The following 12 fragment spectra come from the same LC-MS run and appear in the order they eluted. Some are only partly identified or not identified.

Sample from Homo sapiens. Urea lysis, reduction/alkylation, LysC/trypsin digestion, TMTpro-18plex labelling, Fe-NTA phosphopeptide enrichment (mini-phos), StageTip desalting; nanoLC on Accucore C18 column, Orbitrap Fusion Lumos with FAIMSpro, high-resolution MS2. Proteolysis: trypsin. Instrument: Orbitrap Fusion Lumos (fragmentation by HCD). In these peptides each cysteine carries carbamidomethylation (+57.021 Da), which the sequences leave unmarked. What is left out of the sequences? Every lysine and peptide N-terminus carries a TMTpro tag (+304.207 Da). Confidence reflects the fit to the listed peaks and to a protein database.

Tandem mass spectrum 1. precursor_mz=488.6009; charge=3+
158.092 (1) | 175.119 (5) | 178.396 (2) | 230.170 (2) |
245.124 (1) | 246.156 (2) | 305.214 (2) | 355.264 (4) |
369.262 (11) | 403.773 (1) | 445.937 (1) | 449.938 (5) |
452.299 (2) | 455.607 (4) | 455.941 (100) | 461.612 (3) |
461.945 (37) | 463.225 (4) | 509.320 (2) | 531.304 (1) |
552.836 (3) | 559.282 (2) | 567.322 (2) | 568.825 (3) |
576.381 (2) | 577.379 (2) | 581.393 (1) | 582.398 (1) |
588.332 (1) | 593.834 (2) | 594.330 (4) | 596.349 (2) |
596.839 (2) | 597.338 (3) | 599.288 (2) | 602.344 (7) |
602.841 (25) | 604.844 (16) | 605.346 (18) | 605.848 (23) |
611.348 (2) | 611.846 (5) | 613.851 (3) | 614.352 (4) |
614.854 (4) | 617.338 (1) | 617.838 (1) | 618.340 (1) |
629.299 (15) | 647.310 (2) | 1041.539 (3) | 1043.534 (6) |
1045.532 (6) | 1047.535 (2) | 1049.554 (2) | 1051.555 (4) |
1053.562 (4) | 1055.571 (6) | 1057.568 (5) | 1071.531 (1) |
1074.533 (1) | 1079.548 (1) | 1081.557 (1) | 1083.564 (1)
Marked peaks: 158.092 y_1-NH3, 175.119 y_1, 245.124 y_2-NH3, 305.214 tag ion, 369.262 b_1^2, 452.299 b_3-H3PO4^2, 455.941 precursor-H3PO4^3, 463.225 y_5, 509.320 b_5-H3PO4^2, 552.836 b_6-H3PO4^2, 596.349 b_7-H3PO4^2, 629.299 y_7-H3PO4
Ranking: {"KPS[Phospho]GGSSR": "firm"}
PTMs: phosphorylation on S3
Precursor neutral mass: 1462.781 Da

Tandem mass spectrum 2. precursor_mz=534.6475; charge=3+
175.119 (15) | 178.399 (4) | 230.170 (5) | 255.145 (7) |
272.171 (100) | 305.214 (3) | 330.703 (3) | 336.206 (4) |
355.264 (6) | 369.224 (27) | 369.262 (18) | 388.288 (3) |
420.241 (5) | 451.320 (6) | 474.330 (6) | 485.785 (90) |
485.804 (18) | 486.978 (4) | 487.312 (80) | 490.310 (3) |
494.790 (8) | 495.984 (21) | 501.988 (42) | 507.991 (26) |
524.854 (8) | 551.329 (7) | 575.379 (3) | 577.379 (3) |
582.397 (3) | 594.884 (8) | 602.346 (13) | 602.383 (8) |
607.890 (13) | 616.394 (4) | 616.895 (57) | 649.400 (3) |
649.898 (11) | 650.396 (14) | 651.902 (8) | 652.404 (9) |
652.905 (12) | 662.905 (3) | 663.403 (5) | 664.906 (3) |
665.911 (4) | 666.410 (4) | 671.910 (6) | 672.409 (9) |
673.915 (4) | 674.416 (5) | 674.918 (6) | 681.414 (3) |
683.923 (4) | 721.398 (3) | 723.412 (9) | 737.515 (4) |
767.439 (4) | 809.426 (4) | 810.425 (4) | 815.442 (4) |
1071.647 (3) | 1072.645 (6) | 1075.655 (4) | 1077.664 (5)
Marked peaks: 175.119 y_1, 255.145 y_2-NH3, 272.171 y_2, 305.214 tag ion, 369.262 b_1^2, 474.330 b_3^2, 501.988 precursor-H3PO4^3, 524.854 b_4^2, 575.379 b_5^2, 616.895 b_6-H3PO4^2, 737.515 b_1, 767.439 y_7-H3PO4
Ranking: {"KPLTTT[Phospho]PR": "firm"}
PTMs: phosphorylation on T6
Precursor neutral mass: 1600.921 Da

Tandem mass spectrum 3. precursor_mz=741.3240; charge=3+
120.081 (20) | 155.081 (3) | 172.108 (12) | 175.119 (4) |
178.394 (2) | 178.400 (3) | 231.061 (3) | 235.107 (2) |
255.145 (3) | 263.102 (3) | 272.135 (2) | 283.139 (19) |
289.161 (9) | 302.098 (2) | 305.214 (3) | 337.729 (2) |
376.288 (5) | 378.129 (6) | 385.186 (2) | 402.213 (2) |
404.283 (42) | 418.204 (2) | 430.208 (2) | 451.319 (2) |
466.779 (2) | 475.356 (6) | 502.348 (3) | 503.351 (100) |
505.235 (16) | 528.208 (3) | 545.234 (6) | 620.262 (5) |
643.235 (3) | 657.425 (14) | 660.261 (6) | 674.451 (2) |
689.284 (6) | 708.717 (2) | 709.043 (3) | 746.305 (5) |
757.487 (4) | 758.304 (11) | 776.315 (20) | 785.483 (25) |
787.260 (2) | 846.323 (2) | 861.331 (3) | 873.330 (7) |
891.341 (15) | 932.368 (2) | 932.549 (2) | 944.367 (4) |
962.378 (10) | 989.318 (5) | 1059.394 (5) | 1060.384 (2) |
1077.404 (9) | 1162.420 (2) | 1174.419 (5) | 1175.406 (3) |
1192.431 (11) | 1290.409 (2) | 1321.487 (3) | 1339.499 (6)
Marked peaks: 120.081 F immonium, 155.081 internal PG, 175.119 y_1, 231.061 internal DD, 235.107 internal FD-CO, 263.102 internal FD, 272.135 y_2-NH3, 283.139 internal PGQ, 289.161 y_2, 302.098 internal DDA, 305.214 tag ion, 376.288 a_1, 378.129 internal FDD, 404.283 b_1, 418.204 y_3, 430.208 internal PGQF, 475.356 a_2, 503.351 b_2, 505.235 y_4, 545.234 internal PGQFD, 620.262 y_5, 657.425 b_4, 660.261 internal PGQFDD, 689.284 y_6-H3PO4, 757.487 a_5, 776.315 y_7-H3PO4, 785.483 b_5, 787.260 y_6, 891.341 y_8-H3PO4, 932.549 b_6, 962.378 y_9-H3PO4, 989.318 y_8, 1077.404 y_10-H3PO4, 1192.431 y_11-H3PO4, 1290.409 y_11, 1339.499 y_12-H3PO4
Ranking: {"VVPGQFDDADSS[Phospho]DSENR": "firm"}
PTMs: phosphorylation on S12
Precursor neutral mass: 2220.950 Da

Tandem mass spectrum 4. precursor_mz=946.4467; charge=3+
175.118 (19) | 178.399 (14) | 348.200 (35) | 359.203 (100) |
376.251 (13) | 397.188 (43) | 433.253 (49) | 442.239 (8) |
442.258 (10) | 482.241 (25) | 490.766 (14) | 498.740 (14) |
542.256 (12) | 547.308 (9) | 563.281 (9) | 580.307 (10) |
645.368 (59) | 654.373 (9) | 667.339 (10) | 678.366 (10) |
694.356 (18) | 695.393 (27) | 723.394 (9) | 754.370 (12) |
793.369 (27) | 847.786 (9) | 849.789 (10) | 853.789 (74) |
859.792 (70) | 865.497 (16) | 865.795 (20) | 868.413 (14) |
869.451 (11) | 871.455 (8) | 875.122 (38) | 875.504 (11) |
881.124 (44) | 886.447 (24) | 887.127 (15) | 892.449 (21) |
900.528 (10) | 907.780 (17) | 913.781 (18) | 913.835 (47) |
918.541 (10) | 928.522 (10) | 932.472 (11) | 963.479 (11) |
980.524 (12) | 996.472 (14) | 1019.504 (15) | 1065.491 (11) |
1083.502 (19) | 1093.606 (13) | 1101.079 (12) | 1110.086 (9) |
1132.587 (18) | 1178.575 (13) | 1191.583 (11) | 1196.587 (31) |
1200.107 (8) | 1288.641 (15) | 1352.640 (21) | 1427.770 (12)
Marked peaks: 175.118 y_1, 348.200 y_6-H3PO4^2, 359.203 y_3, 376.251 b_1, 397.188 y_6^2, 433.253 y_8-H3PO4^2, 442.239 y_4-H3PO4, 482.241 y_8^2, 490.766 y_9-H3PO4^2, 547.308 y_10-H3PO4^2, 580.307 b_3, 645.368 y_12-H3PO4^2, 667.339 b_4, 694.356 y_12^2, 695.393 y_6-H3PO4, 754.370 b_5, 793.369 y_6, 865.497 y_8-H3PO4, 868.413 b_6, 913.781 precursor-H3PO4^3, 932.472 b_7-CH4SO, 963.479 y_8, 980.524 y_9-H3PO4, 996.472 b_7, 1019.504 b_8-CH4SO, 1065.491 b_8-H2O, 1083.502 b_8, 1093.606 y_10-H3PO4, 1132.587 b_9-CH4SO, 1178.575 b_9-H2O, 1191.583 y_10, 1196.587 b_9, 1352.640 b_11-H3PO4
Ranking: {"AGM[Oxidation]SSNQSISS[Phospho]PVLDAVPRT[Phospho]PSR": "good"}
PTMs: oxidation on M3, phosphorylation on S11 and phosphorylation on T20
Precursor neutral mass: 2836.318 Da

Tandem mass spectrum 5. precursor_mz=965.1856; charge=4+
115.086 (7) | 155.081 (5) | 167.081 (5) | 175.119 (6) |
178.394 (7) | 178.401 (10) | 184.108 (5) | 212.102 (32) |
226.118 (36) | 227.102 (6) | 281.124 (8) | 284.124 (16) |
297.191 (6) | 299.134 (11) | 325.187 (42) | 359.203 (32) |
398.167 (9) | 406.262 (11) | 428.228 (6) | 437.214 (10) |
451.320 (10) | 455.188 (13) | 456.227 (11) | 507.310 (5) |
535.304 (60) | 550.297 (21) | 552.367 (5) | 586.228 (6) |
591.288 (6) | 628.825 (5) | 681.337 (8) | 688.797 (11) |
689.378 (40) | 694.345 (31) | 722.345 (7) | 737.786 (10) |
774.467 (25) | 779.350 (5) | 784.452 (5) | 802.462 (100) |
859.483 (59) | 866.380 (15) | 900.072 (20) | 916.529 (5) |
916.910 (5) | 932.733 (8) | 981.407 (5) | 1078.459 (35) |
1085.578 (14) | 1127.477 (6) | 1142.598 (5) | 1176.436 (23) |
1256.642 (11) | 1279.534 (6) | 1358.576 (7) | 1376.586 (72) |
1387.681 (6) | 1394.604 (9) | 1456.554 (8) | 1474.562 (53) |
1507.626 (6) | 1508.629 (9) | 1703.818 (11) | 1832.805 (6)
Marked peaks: 155.081 internal PG, 175.119 y_1, 184.108 internal PN-CO, 212.102 internal PN, 226.118 internal PQ, 227.102 internal EP, 281.124 internal PSN-H2O, 284.124 internal EPG, 299.134 internal PSN, 325.187 internal PNL, 359.203 y_3, 398.167 internal PEGN, 406.262 b_1, 428.228 y_4-H3PO4, 437.214 internal PQPN, 456.227 internal PNLM, 507.310 a_2, 535.304 b_2, 550.297 internal PQPNL, 591.288 y_5-H3PO4, 681.337 internal PQPNLM, 688.797 y_13-H3PO4^2, 689.378 b_4, 737.786 y_13^2, 774.467 a_5, 779.350 y_7-H3PO4, 784.452 b_5-H2O, 802.462 b_5, 859.483 b_6, 866.380 y_8-H3PO4, 981.407 y_9-H3PO4, 1078.459 y_10-H3PO4, 1085.578 b_8, 1142.598 b_9, 1176.436 y_10, 1256.642 b_10, 1279.534 y_12-H3PO4, 1376.586 y_13-H3PO4, 1387.681 b_11, 1456.554 y_13-H2O, 1474.562 y_13, 1507.626 y_14-H3PO4, 1508.629 y_14-H3PO4+i, 1703.818 b_15
Ranking: {"TEPGIGPEGNMSTGAPQPNLMPSNPDSGMYS[Phospho]PSR": "firm"}
PTMs: phosphorylation on S31
Precursor neutral mass: 3856.713 Da

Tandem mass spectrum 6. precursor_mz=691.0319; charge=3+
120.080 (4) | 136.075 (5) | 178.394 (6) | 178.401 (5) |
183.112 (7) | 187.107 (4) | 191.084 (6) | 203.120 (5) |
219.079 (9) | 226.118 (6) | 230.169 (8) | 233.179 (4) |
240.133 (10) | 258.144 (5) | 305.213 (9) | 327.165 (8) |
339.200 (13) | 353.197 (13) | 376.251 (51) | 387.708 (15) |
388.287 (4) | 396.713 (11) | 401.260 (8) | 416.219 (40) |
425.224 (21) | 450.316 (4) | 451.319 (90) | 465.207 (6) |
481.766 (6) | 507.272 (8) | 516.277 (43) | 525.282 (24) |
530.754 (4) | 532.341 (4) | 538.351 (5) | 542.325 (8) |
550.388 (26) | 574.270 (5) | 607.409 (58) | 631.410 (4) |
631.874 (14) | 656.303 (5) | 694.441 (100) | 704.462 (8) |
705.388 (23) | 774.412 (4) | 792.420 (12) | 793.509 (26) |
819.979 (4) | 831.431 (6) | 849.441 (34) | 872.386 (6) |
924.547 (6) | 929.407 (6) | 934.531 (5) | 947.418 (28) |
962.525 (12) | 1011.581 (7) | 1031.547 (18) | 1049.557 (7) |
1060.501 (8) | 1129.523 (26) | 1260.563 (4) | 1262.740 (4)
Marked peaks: 136.075 Y immonium, 187.107 internal VS, 191.084 internal SM-CO, 219.079 internal SM, 240.133 internal SGL-H2O, 258.144 internal SGL, 305.213 tag ion, 376.251 b_1, 451.319 y_1, 542.325 b_3-H3PO4, 550.388 y_2, 607.409 y_3, 694.441 y_4, 705.388 b_4-H3PO4, 792.420 b_5-H3PO4, 793.509 y_5, 849.441 b_6-H3PO4, 872.386 b_5-H2O, 924.547 y_6, 929.407 b_6-H2O, 947.418 b_6, 962.525 b_7-H3PO4, 1011.581 y_7, 1049.557 b_8-H3PO4, 1060.501 b_7, 1129.523 b_8-H2O, 1260.563 b_9-H2O
Ranking: {"APS[Phospho]YSGLSMVSGVK": "firm"}
PTMs: phosphorylation on S3
Precursor neutral mass: 2070.074 Da

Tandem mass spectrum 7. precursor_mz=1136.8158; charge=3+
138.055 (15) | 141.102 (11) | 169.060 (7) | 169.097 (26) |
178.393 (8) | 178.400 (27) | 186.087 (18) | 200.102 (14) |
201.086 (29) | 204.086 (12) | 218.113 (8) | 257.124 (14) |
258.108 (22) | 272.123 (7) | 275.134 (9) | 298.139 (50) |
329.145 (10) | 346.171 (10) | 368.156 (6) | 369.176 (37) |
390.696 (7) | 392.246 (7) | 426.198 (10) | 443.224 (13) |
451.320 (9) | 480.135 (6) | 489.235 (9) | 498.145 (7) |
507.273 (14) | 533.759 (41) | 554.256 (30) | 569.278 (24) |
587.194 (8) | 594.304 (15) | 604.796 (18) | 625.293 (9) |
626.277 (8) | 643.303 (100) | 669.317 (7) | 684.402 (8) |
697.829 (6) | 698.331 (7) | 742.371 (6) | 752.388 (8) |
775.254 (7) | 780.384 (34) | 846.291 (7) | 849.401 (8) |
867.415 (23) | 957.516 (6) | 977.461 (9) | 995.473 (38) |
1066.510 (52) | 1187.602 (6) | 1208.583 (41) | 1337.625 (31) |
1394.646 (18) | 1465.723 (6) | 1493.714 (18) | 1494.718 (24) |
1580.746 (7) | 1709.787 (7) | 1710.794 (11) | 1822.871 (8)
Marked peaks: 141.102 internal PA-CO, 169.097 internal PA, 186.087 internal GQ, 200.102 y_2-H2O, 201.086 y_2-NH3, 218.113 y_2, 257.124 y_3-H2O, 258.108 y_3-NH3, 272.123 internal AAE, 275.134 y_3, 298.139 internal PAE, 329.145 y_4-NH3, 346.171 y_4, 369.176 internal PAEA, 392.246 b_1, 426.198 internal PAEAG, 507.273 b_2, 554.256 internal PAEAGQ, 594.304 b_3, 625.293 y_7-H2O, 626.277 y_7-NH3, 643.303 y_7, 742.371 y_8, 752.388 a_4, 780.384 b_4, 849.401 b_5-H2O, 867.415 b_5, 977.461 b_6-H2O, 995.473 b_6, 1066.510 b_7, 1208.583 b_9, 1337.625 b_10, 1394.646 b_11, 1465.723 a_12, 1493.714 b_12, 1494.718 b_12+i, 1580.746 b_13, 1709.787 b_14, 1710.794 b_14+i, 1822.871 b_15
Ranking: {"SDSWSQAAAEGVSELAES[Phospho]DSDCVPAEAGQA": "tentative", "SDSWSQAAAEGVSELAESDS[Phospho]DCVPAEAGQA": "tentative"}
Too few site-determining ions to place the modification firmly.
Precursor neutral mass: 3407.426 Da

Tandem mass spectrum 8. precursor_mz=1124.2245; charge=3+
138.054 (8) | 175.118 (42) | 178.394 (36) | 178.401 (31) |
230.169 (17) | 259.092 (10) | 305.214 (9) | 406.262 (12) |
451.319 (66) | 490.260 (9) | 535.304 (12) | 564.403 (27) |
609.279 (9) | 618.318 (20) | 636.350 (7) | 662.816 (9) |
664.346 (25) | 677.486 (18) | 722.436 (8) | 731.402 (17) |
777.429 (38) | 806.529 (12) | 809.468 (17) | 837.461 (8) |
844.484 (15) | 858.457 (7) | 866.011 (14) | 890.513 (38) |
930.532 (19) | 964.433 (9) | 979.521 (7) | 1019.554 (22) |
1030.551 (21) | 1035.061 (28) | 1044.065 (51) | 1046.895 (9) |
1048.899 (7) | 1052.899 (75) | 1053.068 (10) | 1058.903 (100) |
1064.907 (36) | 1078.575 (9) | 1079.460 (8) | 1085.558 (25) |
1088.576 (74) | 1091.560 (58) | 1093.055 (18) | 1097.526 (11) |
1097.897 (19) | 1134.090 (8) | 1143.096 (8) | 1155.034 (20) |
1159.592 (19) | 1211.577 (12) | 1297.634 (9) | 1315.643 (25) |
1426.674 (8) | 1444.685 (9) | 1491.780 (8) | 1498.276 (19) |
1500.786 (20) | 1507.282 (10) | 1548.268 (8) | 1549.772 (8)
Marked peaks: 175.118 y_1, 259.092 internal EE, 305.214 tag ion, 406.262 b_1, 490.260 y_4, 535.304 b_2, 618.318 y_5, 636.350 a_3, 664.346 b_3, 731.402 y_6, 777.429 b_4, 809.468 b_9-H3PO4^2, 844.484 y_7, 858.457 b_9^2, 866.011 b_10-H3PO4^2, 890.513 b_5, 930.532 b_11-H3PO4^2, 979.521 b_11^2, 1019.554 b_6, 1030.551 y_9, 1044.065 y_16-H3PO4^2, 1088.576 b_7-H3PO4, 1091.560 precursor-H3PO4^3, 1093.055 y_16^2, 1097.526 b_13-H2O^2, 1159.592 y_10, 1315.643 y_12-H3PO4, 1444.685 y_13-H3PO4, 1549.772 b_22-H3PO4^2
Ranking: {"TEELIES[Phospho]PKLESS[Phospho]EGEIIQTVDR": "fair", "TEELIES[Phospho]PKLES[Phospho]SEGEIIQTVDR": "speculative"}
Too few site-determining ions to place the modification firmly.
Precursor neutral mass: 3369.652 Da

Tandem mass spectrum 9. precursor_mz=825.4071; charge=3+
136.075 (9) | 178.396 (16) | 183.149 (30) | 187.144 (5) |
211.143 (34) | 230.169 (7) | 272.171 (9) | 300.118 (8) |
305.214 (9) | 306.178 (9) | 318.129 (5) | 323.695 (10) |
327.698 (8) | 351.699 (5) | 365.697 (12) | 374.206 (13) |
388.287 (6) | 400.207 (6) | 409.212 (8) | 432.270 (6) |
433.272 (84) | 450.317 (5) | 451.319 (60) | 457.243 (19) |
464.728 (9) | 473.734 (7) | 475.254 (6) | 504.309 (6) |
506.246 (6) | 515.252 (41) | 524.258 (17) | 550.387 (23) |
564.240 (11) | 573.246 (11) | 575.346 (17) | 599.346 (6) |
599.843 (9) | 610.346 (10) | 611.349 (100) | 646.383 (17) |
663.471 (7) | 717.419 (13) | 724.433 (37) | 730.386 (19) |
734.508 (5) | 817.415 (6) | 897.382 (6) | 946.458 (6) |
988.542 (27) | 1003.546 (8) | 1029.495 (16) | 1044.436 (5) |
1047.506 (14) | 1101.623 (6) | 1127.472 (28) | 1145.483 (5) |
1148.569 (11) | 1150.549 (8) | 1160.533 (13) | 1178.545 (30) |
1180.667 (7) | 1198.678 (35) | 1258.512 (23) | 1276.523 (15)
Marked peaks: 136.075 Y immonium, 183.149 internal PL-CO, 211.143 internal PL, 300.118 internal SET-H2O, 305.214 tag ion, 306.178 y_2^2, 318.129 internal SET, 374.206 internal PLY, 433.272 b_1, 451.319 y_1, 475.254 internal PLYT, 599.346 b_3-H3PO4, 599.843 y_7^2, 611.349 y_2, 724.433 y_3, 730.386 b_4-H3PO4, 817.415 b_5-H3PO4, 897.382 b_5-H2O, 946.458 b_6-H3PO4, 988.542 y_5, 1044.436 b_6, 1047.506 b_7-H3PO4, 1101.623 y_6, 1127.472 b_7-H2O, 1145.483 b_7, 1178.545 b_8-H3PO4, 1180.667 y_7-H2O, 1198.678 y_7, 1258.512 b_8-H2O, 1276.523 b_8
Ranking: {"QPS[Phospho]MSETMPLYTLCK": "firm"}
PTMs: phosphorylation on S3
Precursor neutral mass: 2473.199 Da

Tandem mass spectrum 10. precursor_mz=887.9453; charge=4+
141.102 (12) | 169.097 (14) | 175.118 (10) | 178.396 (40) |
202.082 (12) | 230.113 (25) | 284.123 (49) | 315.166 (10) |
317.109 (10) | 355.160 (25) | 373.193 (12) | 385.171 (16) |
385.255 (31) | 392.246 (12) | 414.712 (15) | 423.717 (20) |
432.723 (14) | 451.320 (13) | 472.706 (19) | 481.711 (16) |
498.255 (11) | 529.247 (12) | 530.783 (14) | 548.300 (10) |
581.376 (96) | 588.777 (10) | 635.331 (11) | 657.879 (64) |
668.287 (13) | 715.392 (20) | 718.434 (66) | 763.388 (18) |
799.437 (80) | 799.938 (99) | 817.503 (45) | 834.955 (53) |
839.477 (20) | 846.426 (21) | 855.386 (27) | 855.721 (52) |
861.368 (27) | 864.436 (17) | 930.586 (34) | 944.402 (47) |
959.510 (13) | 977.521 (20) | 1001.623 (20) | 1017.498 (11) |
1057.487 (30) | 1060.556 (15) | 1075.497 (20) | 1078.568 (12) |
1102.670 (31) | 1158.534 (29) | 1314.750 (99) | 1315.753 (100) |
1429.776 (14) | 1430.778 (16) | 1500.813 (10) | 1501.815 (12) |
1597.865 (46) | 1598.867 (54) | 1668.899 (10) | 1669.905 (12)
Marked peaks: 141.102 internal AP-CO, 169.097 internal AP, 175.118 y_1, 202.082 internal SN, 230.113 internal QT, 284.123 internal PAD, 315.166 internal SNI, 317.109 internal DSN, 355.160 internal APAD, 385.171 internal PDTA, 385.255 y_3, 392.246 b_1, 498.255 internal PDTAI, 548.300 b_3-H3PO4, 581.376 y_5, 635.331 b_4-H3PO4, 657.879 y_12^2, 715.392 y_13^2, 718.434 y_6, 763.388 b_5-H3PO4, 799.437 y_15^2, 799.938 y_15^2+i, 817.503 y_7, 834.955 y_16^2, 861.368 b_5, 864.436 b_6-H3PO4, 930.586 y_8, 944.402 b_6-H2O, 977.521 b_7-H3PO4, 1001.623 y_9, 1057.487 b_7-H2O, 1075.497 b_7, 1078.568 b_8-H3PO4, 1102.670 y_10, 1158.534 b_8-H2O, 1314.750 y_12, 1315.753 y_12+i, 1429.776 y_13, 1430.778 y_13+i, 1500.813 y_14, 1501.815 y_14+i, 1597.865 y_15, 1598.867 y_15+i, 1668.899 y_16, 1669.905 y_16+i
Ranking: {"SS[Phospho]SSQTLTQFDSNIAPADPDTAIVHPVPIR": "tentative", "SSS[Phospho]SQTLTQFDSNIAPADPDTAIVHPVPIR": "speculative", "SSSS[Phospho]QTLTQFDSNIAPADPDTAIVHPVPIR": "speculative"}
Too few site-determining ions to place the modification firmly.
Precursor neutral mass: 3547.752 Da

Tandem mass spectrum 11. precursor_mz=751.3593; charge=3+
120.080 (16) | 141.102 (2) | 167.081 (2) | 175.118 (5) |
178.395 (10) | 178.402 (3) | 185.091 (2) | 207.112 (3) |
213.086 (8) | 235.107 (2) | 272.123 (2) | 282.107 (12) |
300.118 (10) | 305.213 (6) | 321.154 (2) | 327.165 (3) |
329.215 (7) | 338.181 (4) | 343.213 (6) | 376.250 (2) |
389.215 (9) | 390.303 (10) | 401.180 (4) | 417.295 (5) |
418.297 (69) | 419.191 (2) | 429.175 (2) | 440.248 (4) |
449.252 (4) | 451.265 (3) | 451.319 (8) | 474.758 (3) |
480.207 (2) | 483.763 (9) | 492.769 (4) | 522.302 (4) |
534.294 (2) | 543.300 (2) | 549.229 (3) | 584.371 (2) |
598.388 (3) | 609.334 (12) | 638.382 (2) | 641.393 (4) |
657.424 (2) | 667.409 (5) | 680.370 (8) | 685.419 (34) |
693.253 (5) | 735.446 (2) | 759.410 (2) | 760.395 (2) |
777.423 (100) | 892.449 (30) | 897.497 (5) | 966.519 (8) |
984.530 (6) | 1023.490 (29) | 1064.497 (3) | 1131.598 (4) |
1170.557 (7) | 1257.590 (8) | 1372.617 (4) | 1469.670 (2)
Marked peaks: 120.080 F immonium, 175.118 y_1, 185.091 internal PD-CO, 207.112 internal SF-CO, 213.086 internal PD, 235.107 internal SF, 282.107 internal PDS-H2O, 300.118 internal PDS, 305.213 tag ion, 321.154 y_2-NH3, 327.165 internal PASA, 338.181 y_2, 389.215 y_7^2, 390.303 a_1, 418.297 b_1, 440.248 internal PASAL, 451.265 y_3, 522.302 y_4, 584.371 b_3-H3PO4, 609.334 y_5, 680.370 y_6, 685.419 b_4-H3PO4, 693.253 internal PDSFMD, 759.410 y_7-H2O, 760.395 y_7-NH3, 777.423 y_7, 892.449 y_8, 897.497 b_6-H3PO4, 984.530 b_7-H3PO4, 1023.490 y_9, 1064.497 b_7-H2O, 1131.598 b_8-H3PO4, 1170.557 y_10, 1257.590 y_11, 1372.617 y_12, 1469.670 y_13
Ranking: {"IPS[Phospho]TPDSFMDPASALYR": "tentative", "IPST[Phospho]PDSFMDPASALYR": "tentative"}
Too few site-determining ions to place the modification firmly.
Precursor neutral mass: 2251.056 Da

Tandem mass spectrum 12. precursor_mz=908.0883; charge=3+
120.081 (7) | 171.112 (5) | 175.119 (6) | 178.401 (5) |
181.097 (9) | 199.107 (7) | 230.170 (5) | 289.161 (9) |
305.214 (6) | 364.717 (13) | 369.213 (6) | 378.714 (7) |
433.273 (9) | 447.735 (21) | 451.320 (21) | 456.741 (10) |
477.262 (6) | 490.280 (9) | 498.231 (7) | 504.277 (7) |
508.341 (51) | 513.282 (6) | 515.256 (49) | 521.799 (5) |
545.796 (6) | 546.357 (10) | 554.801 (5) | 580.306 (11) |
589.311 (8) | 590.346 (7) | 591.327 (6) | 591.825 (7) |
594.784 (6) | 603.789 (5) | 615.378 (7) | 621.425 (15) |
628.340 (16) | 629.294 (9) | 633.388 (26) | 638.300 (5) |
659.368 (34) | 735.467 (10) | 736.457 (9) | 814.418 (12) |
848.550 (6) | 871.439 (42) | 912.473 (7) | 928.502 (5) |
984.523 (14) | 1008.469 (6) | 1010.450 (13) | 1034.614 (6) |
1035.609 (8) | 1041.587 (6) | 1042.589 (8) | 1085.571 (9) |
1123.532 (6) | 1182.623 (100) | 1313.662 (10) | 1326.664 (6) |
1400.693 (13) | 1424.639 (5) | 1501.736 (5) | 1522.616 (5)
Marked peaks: 171.112 internal LG, 175.119 y_1, 181.097 internal PT-H2O, 199.107 internal PT, 289.161 y_2, 305.214 tag ion, 369.213 internal PTLG, 477.262 b_2, 498.231 y_4-NH3, 515.256 y_4, 590.346 b_3, 628.340 y_5, 659.368 b_4-H3PO4, 814.418 y_6, 871.439 y_7, 984.523 y_8, 1010.450 b_7-H3PO4, 1085.571 y_9, 1123.532 b_8-H3PO4, 1182.623 y_10, 1313.662 y_11, 1400.693 y_12, 1501.736 y_13, 1522.616 b_11-H2O
Ranking: {"GDLS[Phospho]PS[Phospho]SLTSMPTLGWLPENR": "tentative", "GDLS[Phospho]PSS[Phospho]LTSMPTLGWLPENR": "tentative"}
Too few site-determining ions to place the modification firmly.
Precursor neutral mass: 2721.243 Da